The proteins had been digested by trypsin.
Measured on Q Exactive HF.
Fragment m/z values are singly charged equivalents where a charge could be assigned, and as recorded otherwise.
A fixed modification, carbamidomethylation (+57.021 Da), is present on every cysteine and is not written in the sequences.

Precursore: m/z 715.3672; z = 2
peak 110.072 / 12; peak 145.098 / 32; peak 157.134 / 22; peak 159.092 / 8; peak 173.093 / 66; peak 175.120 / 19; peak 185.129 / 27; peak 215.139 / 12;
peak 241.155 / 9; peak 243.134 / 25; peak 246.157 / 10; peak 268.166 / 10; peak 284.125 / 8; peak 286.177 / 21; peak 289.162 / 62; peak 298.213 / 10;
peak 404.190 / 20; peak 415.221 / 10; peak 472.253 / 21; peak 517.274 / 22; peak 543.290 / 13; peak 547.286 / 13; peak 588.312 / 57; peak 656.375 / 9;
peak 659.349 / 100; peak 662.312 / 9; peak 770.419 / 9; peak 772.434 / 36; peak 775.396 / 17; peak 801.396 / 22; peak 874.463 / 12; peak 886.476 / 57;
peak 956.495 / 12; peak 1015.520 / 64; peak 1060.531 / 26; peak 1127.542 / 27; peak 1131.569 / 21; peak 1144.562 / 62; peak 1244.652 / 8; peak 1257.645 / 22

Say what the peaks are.
175.120 = y1 +R, 289.162 = y3 +GG, 404.190 = y4 +D, 517.274 = y5 +L, 588.312 = y6 +A, 659.349 = y7 +A, 772.434 = y8 +L, 886.476 = y9 +N, 1015.520 = y10 +E, 1144.562 = y11 +E, 1257.645 = y12 +L, 173.093 = b2 +TA, 286.177 = b3 +L, 415.221 = b4 +E, 1127.542 = y11-NH3, 268.166 = b3-H2O, 145.098 = a2, 157.134 = int. AL-CO, 185.129 = int. AL, 215.139 = int. LE-CO, 243.134 = int. LE

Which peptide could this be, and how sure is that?
1. TALEENLAALDGGR (prob. 99%)

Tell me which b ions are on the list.
b2, b3 and b4.